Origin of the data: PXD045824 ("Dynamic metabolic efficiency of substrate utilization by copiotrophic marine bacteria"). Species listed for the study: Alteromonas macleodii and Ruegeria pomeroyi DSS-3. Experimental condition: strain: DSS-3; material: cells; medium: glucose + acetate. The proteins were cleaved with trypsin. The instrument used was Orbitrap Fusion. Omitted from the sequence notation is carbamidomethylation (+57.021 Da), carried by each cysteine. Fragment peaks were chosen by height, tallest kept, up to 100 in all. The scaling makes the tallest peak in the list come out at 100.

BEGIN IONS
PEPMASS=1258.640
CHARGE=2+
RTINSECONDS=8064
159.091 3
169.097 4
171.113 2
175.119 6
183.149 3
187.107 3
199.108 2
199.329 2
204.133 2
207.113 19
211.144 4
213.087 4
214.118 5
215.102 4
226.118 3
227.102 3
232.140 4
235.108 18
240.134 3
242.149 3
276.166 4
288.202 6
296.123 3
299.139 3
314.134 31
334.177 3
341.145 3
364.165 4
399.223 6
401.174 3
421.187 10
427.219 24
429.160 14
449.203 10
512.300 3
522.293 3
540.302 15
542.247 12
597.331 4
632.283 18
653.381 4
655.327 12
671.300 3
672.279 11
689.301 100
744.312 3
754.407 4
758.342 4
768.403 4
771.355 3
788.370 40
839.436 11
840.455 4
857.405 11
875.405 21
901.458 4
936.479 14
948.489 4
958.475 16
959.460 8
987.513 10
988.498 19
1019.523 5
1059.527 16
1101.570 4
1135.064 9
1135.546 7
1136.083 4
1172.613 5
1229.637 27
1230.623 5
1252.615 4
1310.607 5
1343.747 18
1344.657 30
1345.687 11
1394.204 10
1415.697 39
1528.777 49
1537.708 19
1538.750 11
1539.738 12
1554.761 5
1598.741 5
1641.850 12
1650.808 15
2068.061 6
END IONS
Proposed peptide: SFVDPTDLIIADGLTGIVGPNGCGK, confident
PTMs: only the fixed ones
Share of listed intensity explained: 65%
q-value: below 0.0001
Source protein: Chromosome partition protein Smc (smc, Q5LNH7)
Residues: 13-37
Residues whose order the peaks leave open: S1-F2, P5-L8, P20-N21, G24-K25
Annotated peaks:
204.13 y2+
364.17 y3+
421.19 y4+
632.28 y6+
689.30 y7+
788.37 y8+
901.46 y9+
958.48 y10+
1059.53 y11+
1229.64 y13+
1415.70 y15+
1528.78 y16+
1641.85 y17+
2068.06 y21+
235.11 b2+
334.18 b3+
449.20 b4+
875.41 b8+
988.50 b9+
1101.57 b10+
1172.61 b11+
1344.66 b13+
187.11 y2-NH3+
672.28 y7-NH3+
771.36 y8-NH3+
744.31 b7-H2O+
857.41 b8-H2O+
207.11 a2+
171.11 internal GL
199.11 internal PT
213.09 internal DP
215.10 internal VD
296.12 internal DPT-H2O
314.13 internal DPT
427.22 internal PTDL
429.16 internal DPTD
540.30 internal PTDLI